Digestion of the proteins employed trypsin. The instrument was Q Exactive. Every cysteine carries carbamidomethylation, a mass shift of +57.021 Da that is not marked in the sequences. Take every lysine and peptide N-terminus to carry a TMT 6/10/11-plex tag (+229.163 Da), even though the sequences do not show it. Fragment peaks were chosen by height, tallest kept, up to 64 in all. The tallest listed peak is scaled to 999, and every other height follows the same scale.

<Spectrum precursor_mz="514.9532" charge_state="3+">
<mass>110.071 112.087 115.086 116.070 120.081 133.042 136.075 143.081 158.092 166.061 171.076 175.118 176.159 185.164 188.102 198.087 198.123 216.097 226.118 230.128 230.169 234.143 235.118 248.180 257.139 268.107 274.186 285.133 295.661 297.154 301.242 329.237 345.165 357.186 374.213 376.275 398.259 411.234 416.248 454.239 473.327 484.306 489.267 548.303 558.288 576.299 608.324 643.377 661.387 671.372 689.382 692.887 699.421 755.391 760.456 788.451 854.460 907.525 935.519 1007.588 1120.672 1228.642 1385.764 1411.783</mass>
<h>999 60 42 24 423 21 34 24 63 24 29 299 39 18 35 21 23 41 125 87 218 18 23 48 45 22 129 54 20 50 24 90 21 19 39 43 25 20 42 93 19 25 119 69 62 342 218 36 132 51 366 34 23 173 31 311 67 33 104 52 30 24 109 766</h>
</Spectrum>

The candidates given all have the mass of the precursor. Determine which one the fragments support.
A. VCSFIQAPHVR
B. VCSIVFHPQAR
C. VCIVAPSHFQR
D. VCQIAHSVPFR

B, sequence VCSIVFHPQAR.

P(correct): 99%
Assignments:
mz,ion
175.118,y1
374.213,y3
608.324,y5
755.391,y6
854.460,y7
329.237,b1
489.267,b2
576.299,b3
689.382,b4
788.451,b5
935.519,b6
158.092,y1-NH3
357.186,y3-NH3
454.239,y4-NH3
558.288,b3-H2O
671.372,b4-H2O
301.242,a1
548.303,a3
661.387,a4
760.456,a5
907.525,a6
198.123,int. PQ-CO
226.118,int. PQ
235.118,int. HP
257.139,int. FH-CO
285.133,int. FH
297.154,int. PQA
110.071,imm. H
112.087,imm. R-NH3
120.081,imm. F
133.042,imm. C(cam)
230.169,tag ion